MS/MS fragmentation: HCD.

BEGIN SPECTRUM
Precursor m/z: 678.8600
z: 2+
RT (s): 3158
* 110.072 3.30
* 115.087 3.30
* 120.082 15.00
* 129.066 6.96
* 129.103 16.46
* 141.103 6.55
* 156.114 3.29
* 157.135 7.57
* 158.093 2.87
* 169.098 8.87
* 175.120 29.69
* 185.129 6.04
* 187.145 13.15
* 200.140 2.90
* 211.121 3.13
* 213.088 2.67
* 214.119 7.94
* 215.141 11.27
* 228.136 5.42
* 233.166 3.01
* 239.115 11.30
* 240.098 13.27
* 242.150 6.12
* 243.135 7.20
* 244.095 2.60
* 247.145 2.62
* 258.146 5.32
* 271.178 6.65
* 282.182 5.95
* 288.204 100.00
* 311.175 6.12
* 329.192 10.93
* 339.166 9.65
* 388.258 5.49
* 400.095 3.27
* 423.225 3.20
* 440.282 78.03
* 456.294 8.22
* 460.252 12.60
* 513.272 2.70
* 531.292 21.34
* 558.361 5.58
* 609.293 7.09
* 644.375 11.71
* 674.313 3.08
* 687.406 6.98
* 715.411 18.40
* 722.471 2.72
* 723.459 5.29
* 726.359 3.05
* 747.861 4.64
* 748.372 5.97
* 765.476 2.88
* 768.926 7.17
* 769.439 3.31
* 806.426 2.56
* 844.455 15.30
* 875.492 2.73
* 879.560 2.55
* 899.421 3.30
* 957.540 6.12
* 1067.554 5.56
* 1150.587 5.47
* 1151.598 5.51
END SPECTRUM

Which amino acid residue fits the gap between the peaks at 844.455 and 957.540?
The observed gap, 113.085, agrees with the residue mass of leucine or isoleucine (L/I), 113.084.

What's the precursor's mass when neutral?
1355.705 Da. Working: subtract the proton mass 1.00728 from the m/z, then multiply by 2.

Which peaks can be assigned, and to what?
y1+ +R = 175.120 | y2+ +L = 288.204 | y4+ +GD = 460.252 | y5+ +A = 531.292 | y6+ +I = 644.375 | y7+ +A = 715.411 | y8+ +E = 844.455 | y9+ +L = 957.540 | b5+ = 513.272 | y1-NH3+ = 158.093 | y2-NH3+ = 271.178 | a3+ = 258.146 | int IAG = 242.150 | int AGD = 244.095

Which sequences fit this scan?
ADVNLEAIAGDLR
Match probability: 99%
Lower-ranked matches: nothing close

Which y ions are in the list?
y1, y2, y4, y5, y6, y7, y8 and y9.

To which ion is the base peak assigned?
m/z: 288.204 | Ion: y2+ | Description: the last 2 residues (LR), charge 1+

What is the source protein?
Nuclear valosin-containing protein-like (NVL, O15381), residues 772 to 784.